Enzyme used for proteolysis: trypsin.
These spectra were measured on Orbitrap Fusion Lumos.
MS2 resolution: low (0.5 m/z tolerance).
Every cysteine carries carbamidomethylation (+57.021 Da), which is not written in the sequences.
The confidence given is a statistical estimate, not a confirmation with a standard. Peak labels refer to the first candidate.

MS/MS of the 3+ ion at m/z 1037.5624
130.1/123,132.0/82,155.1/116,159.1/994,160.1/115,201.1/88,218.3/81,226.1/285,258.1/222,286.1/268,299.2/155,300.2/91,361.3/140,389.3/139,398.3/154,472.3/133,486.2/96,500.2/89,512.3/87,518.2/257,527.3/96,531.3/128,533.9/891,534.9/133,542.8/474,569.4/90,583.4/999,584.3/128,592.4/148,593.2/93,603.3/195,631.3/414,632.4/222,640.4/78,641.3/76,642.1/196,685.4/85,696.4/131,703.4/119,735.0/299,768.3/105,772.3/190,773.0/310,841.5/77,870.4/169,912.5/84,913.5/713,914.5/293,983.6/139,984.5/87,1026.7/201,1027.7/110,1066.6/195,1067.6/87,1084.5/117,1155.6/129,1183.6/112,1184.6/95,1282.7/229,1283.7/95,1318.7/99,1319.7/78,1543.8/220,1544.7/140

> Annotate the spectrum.
y2 at 218.3, y5 at 531.3, y6 at 632.4, y7 at 703.4, y9 at 913.5, y10 at 1026.7, y12 at 1318.7, y15 at 1543.8, y15^2 at 772.3, b3 at 299.2, b4 at 398.3, b8 at 870.4, b9 at 983.6, b10 at 1084.5, b10^2 at 542.8, b11 at 1183.6, b11^2 at 592.4, b12 at 1282.7, b12^2 at 642.1, b13^2 at 735.0, y1-NH3 at 130.1, y7-H2O at 685.4, b10-H2O at 1066.6, b10-H2O^2 at 533.9, b11-H2O^2 at 583.4, y11 or a11 at 1155.6, imm(W) at 159.1, y9 13C at 914.5, b9 13C at 984.5, y10 13C at 1027.7, b10-H2O 13C at 1067.6, b11 13C at 1184.6, b12 13C at 1283.7, y12 13C at 1319.7, y15 13C at 1544.7

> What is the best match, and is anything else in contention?
IGQVKDDNITVVWVPGAYELPLATEALAK (confidence 0.99)